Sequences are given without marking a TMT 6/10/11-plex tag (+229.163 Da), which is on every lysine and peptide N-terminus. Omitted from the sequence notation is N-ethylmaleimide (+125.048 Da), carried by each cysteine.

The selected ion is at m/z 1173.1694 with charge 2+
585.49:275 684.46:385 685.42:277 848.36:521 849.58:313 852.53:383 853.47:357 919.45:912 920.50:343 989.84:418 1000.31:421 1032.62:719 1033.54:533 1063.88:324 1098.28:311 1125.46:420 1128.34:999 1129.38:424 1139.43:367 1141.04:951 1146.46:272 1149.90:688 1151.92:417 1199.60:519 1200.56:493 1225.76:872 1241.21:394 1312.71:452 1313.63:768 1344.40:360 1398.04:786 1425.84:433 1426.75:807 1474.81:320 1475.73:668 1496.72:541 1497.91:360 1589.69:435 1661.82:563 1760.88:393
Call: QQVVSVEEALLATGQ[+0.9840]WK
Reliability: medium, 75%
Alternative assignments: QQVVSVEEALLATGQWK via the M+1 peak - very low, 10%
The 1 Da shift has two readings: isotope or deamidation.
Source protein: Thrombospondin-1 (Thbs1, P35441)
Annotated peaks for the leading candidate: 920.50 (y6), 1033.54 (y7), 1146.46 (y8), 1475.73 (y11), 1661.82 (y13), 1760.88 (y14), 585.49 (b3), 684.46 (b4), 1199.60 (b9), 1312.71 (b10), 1425.84 (b11), 1496.72 (b12), 852.53 (b6-H2O), 1200.56 (b9 M+1), 1497.91 (b12 M+1)

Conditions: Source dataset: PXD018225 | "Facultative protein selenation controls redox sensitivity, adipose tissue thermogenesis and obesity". The sample is from Mus musculus. Cleaved with trypsin. Acquisition details: instrument LTQ Orbitrap Velos, fragmentation CID. Low-resolution MS/MS; allow 0.5 m/z on fragment masses.